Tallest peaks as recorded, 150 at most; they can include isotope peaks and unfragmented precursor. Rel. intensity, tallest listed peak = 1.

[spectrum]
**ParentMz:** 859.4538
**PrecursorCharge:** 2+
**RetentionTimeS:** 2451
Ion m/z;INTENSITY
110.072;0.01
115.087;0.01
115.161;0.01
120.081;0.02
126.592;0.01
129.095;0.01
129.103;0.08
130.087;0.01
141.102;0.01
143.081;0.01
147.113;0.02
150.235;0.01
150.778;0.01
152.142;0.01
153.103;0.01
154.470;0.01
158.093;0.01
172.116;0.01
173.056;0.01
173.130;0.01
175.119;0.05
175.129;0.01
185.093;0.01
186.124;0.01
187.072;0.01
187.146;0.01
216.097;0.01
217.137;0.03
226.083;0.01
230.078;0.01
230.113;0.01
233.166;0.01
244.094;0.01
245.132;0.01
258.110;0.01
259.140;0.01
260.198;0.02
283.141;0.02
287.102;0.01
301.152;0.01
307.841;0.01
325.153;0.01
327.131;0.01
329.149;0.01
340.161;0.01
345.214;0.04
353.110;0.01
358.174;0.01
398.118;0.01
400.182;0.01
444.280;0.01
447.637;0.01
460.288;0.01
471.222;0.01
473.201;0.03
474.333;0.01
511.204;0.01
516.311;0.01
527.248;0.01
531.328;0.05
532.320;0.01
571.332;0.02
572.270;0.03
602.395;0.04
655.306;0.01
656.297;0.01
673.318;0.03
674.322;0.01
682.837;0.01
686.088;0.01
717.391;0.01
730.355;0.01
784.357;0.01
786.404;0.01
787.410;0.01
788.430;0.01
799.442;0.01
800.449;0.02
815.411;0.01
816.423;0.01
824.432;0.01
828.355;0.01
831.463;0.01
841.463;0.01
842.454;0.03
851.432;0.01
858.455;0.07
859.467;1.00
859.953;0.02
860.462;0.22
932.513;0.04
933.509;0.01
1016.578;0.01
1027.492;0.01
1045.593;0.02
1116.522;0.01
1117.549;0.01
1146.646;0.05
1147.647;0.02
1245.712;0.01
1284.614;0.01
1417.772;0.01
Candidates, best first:
1. DGKGDVTITNDGATILK (99%)
Modified residues: none
Formula: C72H124N20O28
Calculated mass: 1716.8894 Da
Precursor error: +2.1 ppm
Explained intensity: 22%
Bond coverage: 12 of 16
Protein match: T-complex protein 1 subunit delta (CCT4, P50991)
Species: Homo sapiens
Peak identities:
y1-H2O: 129.10
y1-NH3: 130.09
y1: 147.11
b2: 173.06
int. GAT: 230.11
int. DGA: 244.09
y2: 260.20
b3-H2O: 283.14
int. NDG: 287.10
b3: 301.15
b4-H2O: 340.16
b4: 358.17
b5: 473.20
y4: 474.33
b6: 572.27
y6: 602.40
b7-H2O: 655.31
b7-NH3: 656.30
b7: 673.32
b7 isotope: 674.32
b8: 786.40
y8: 831.46
y9: 932.51
y9 isotope: 933.51
y10: 1045.59
b11: 1116.52
y11: 1146.65
y11 isotope: 1147.65
y12: 1245.71
y14: 1417.77

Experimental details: Sample origin: Homo sapiens. Fragmentation: HCD.